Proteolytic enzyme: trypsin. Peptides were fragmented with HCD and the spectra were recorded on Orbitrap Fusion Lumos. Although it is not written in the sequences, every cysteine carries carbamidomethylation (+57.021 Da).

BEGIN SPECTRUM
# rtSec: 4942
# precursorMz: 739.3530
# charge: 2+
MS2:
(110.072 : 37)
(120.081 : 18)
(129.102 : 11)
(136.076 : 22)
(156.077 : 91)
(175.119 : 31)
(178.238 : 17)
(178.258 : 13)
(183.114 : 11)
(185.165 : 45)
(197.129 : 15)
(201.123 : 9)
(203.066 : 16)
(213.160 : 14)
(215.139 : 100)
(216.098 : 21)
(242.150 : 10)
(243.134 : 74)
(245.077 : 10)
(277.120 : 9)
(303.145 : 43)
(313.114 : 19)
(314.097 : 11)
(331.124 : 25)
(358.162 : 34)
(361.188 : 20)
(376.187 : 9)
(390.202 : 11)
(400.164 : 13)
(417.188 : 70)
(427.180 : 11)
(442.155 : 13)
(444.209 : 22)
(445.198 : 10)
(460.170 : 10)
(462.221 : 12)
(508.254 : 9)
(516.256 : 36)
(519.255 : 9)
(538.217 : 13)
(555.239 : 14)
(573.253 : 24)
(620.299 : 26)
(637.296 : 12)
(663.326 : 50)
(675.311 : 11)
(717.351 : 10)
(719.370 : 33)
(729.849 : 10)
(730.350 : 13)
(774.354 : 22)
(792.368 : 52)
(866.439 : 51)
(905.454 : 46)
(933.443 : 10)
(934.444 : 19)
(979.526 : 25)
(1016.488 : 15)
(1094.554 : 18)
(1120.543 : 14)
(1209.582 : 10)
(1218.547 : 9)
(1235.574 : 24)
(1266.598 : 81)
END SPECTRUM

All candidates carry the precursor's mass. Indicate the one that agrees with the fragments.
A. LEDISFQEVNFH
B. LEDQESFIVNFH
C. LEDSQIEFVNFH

Selected: C, LEDSQIEFVNFH.

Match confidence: 99%
Annotation:
215.139	a2
156.077	y1
243.134	b2
417.188	y3
792.368	y6
663.326	y5
905.454	y7
303.145	y2
110.072	Imm-H
516.256	y4
358.162	b3
331.124	internal DSQ
573.253	b5
1235.574	y10
444.209	internal DSQI
774.354	y6-H2O
216.098	internal SQ
361.188	internal FVN
313.114	internal DSQ-H2O
120.081	Imm-F
203.066	internal DS
1016.488	y8-NH3
1120.543	y9
555.239	b5-H2O
400.164	y3-NH3
730.350	prec-H2O++
390.202	internal IEF
427.180	b4-H2O
460.170	internal EDSQ
445.198	b4
245.077	internal ED
242.150	internal QI
1218.547	y10-NH3
508.254	y8-H2O++
277.120	internal EF
376.187	internal EFV